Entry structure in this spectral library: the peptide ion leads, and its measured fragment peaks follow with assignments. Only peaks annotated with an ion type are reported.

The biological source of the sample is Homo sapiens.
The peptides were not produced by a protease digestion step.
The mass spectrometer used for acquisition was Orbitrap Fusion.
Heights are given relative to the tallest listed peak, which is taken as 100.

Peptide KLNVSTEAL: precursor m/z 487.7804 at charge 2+
84.0438;8 Imm-E-18
84.0807;20 Imm-K-17
86.0965;69 Imm-L/I
87.0555;3 Imm-N
102.0549;5 Imm-E
132.1021;41 y1
203.1397;17 y2
356.2299;2 b3
377.7101;2 b7-18^2
389.1670;3 int(STEA)
413.7214;2 b8-17^2
427.3032;3 a4
455.2989;12 b4
479.2723;8 prec-17^2
520.2633;4 y5
542.3309;3 b5
625.3661;3 b6-18
643.3773;5 b6
754.4092;3 b7-18
755.4012;2 b7-17
772.4208;58 b7
815.4620;3 a8
843.4578;100 b8
974.5540;92 prec
Probability correct: 99%

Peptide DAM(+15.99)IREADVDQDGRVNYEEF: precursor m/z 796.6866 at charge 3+
120.0803;9 Imm-F
136.0753;2 Imm-Y
159.0760;1 a2
166.0856;13 y1
277.1180;7 y2-18
293.1127;1 int(YE)
295.1290;2 y2
424.1707;1 y3
566.7495;1 b10^2
587.2356;1 y4
701.2755;1 y5
800.3408;1 y6
854.4004;6 b8-64
918.4004;7 b8
1013.4659;1 y8
1068.4956;4 b10-64
1103.4756;2 b19-17^2
1128.5046;2 y9
1132.4971;4 b10
1256.5468;1 y10
1375.5786;2 b12
1588.7035;5 b14
1687.7736;10 b15
1801.8118;26 b16
1936.8866;7 a17
1964.8776;32 b17
2029.9227;11 b18-64
2065.9331;5 a18
2093.9180;76 b18
2158.9536;11 b19-64
2205.9473;4 b19-17
2222.9609;100 b19
Probability correct: 99%